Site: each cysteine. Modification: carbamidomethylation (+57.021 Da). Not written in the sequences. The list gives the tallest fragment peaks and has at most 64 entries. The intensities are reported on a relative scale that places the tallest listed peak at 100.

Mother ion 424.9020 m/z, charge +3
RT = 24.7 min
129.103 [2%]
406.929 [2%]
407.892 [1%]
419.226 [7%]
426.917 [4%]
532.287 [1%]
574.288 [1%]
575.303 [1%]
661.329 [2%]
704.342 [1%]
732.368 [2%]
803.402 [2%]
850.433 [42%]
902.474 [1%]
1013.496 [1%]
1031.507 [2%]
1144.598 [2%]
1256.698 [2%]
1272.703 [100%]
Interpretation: KIEVAAEKNDR 90%
Modifications: none; Monoisotopic mass: 1271.6834 Da; Precursor mass error: +0.6 ppm; Bonds covered: 7 of 10; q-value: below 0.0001; Source protein: Small ribosomal subunit protein uS19 (rpsS, Q3K5Z2); Position in protein: 18-28; Protein's organism: Pseudomonas fluorescens
Fragment assignments:
419.226	prec-NH3+++
532.287	y4
661.329	y5
732.368	y6
803.402	y7
902.474	y8
1013.496	y9-H2O
1031.507	y9
1144.598	y10
1272.703	prec

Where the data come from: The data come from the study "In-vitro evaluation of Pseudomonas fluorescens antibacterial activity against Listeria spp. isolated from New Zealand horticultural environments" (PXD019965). The analysed material came from Pseudomonas fluorescens. Proteins were cut into peptides with trypsin. MS used: TripleTOF 6600.